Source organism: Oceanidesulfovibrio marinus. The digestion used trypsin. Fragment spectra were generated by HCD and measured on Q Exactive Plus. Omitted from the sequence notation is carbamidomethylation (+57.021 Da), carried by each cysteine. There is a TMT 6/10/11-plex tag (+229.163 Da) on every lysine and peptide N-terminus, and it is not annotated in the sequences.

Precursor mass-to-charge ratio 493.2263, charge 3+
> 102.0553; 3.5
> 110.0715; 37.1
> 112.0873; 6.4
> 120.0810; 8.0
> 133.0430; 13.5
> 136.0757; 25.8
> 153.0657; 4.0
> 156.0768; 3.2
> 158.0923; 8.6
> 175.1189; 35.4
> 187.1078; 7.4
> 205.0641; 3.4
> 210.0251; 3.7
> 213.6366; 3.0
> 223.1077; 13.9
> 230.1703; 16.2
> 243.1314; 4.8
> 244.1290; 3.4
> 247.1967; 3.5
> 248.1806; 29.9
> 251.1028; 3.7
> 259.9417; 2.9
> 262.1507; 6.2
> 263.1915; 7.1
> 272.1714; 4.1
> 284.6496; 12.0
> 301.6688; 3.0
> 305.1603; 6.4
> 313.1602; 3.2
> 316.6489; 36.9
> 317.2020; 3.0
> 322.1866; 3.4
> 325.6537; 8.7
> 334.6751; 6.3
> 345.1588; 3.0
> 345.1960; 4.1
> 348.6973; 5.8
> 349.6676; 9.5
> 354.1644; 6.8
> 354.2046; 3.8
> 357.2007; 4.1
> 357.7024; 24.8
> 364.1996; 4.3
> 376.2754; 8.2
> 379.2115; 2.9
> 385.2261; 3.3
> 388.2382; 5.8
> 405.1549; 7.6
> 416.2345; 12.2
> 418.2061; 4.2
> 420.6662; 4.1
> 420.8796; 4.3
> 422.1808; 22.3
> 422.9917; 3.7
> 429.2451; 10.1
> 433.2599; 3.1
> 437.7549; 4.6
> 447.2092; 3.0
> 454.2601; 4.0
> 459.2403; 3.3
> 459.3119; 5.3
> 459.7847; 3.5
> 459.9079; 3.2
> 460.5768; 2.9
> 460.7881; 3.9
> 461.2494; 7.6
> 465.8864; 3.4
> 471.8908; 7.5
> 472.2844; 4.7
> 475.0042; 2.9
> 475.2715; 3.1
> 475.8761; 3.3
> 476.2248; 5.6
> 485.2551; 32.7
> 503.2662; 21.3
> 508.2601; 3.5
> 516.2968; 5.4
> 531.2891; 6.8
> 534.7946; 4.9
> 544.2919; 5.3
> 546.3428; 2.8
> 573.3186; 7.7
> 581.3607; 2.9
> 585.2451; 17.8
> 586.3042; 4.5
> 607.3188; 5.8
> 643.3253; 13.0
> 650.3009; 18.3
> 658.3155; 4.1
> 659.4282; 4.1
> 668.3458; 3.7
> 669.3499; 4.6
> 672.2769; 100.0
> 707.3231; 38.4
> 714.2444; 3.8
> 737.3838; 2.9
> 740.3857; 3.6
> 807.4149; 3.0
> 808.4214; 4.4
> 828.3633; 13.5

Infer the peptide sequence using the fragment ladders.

A precursor at m/z 493.2263 with charge 3+ means a neutral mass of 1476.657 Da.

Beginning at water plus a proton (19.018), read the y ions from the C-terminus:
y1 175.1189: +156.1011 = R
y2 262.1507: +87.0318 = S
y3 422.1808: +160.0301 = C(+57.02)
y4 585.2451: +163.0643 = Y
y5 672.2769: +87.0318 = S
y(n) 828.3633: +156.0864 = possibly R, or G + V
Whole peptide (MH+) minus the last y ion: 649.30 = a gap that this step does not resolve

The b ions, taken from the N-terminus, build up from a proton (1.007):
b1 345.1960: +344.1887 = D with the terminal +229.16
b2 416.2345: +71.0385 = A
b3 503.2662: +87.0317 = S
b4 650.3009: +147.0347 = M(+15.99)
b5 707.3231: +57.0222 = G

b 707.3231 plus y 672.2769 differs from the neutral mass plus two protons by 99.07 = V

Sequence matched: DASM[Oxidation]GVSYCSR (theoretical mass 1476.654 Da).

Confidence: 0.99
Identified fragments:
175.12	y1
262.15	y2
422.18	y3
585.25	y4
672.28	y5
828.36	y7
345.20	b1
416.23	b2
503.27	b3
650.30	b4
707.32	b5
158.09	y1-17
405.15	y3-17
485.26	b3-18
586.30	b4-64
643.33	b5-64
317.20	a1
388.24	a2
475.27	a3
471.89	p-64^3+
187.11	int VS
205.06	int M[Oxidation]G
223.11	int SY-28
244.13	int GVS
251.10	int SY
112.09	imm. R-17
133.04	imm. C(cam)
136.08	imm. Y
230.17	intact tag